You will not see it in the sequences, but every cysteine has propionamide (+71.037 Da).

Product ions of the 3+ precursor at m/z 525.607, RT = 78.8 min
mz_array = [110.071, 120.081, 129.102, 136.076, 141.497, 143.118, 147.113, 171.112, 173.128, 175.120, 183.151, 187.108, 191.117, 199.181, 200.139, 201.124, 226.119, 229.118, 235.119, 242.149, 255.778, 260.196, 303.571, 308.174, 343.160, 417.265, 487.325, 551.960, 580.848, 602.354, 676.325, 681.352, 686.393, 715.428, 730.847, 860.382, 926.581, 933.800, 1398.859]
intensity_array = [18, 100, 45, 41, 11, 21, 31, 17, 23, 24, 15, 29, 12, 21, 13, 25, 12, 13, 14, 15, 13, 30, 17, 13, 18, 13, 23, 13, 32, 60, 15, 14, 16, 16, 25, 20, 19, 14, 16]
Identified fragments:
- 147.11: y_1
- 260.20: y_2
- 487.33: y_4
- 602.35: y_5
- 715.43: y_6
- 860.38: b_8
- 129.10: y_1-H2O
- 171.11: a_2
- 343.16: int. DLN
Best hit: TPQISMSDIDLNLK (prob. 90%)
Modified residues: none; Calculated monoisotopic mass: 1573.8022 Da; Share of listed intensity explained: 29%; Bonds covered: 5 of 13; Species: Bos taurus; Neutral mass: 1573.799 Da; Residues the ladder does not order: T1-D8, L11-N12

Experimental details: The sample derives from Bos taurus. The sample: strain: German Holstein; material: kidney cortex and medulla; medium: total mixed ration, 15% crude protein. Proteins were digested with trypsin. Data acquired on Q Exactive HF.